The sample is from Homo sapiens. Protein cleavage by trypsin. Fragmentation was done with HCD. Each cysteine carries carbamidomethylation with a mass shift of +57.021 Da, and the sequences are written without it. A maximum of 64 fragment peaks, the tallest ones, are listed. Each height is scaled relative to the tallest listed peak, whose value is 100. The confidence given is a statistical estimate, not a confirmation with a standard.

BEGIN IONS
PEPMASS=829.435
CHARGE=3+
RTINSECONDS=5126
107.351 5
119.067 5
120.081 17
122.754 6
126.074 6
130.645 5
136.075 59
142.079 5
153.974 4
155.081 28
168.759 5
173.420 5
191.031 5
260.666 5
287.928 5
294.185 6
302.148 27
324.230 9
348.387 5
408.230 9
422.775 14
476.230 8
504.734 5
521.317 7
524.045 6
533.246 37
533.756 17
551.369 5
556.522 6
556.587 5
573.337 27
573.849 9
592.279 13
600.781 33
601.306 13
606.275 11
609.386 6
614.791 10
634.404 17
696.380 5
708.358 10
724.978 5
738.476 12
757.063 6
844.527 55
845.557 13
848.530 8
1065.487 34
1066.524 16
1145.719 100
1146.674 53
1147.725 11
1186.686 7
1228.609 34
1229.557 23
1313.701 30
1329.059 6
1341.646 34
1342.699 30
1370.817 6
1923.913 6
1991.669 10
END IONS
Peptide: NPNRPEWNGYIPGFPILINFK
Confidence: 90%
Other possibilities: nothing close
Mods: none | Formula: C119H172N30O29 | Calculated monoisotopic mass: 2485.2906 Da | Intensity explained: 37% | From protein: Arachidonate 12-lipoxygenase, 12R-type (ALOX12B, O75342) | Protein positions: 171-191 | Stretches of unproven order: N1-E6, W7-N8, P12-F14, P15-I16, F20-K21
Fragment ions:
m/z 136.075: imm. Y
m/z 844.527: y7+
m/z 533.246: b9++
m/z 1065.487: b9+
m/z 1341.646: b11+
m/z 573.337: y10++
m/z 634.404: y5+
m/z 120.081: imm. F
m/z 422.775: y7++
m/z 606.275: b10-NH3++
m/z 614.791: b10++
m/z 708.358: b6+
m/z 408.230: y3+
m/z 324.230: int. PIL
m/z 521.317: y4+
m/z 294.185: y2+
m/z 504.734: b8++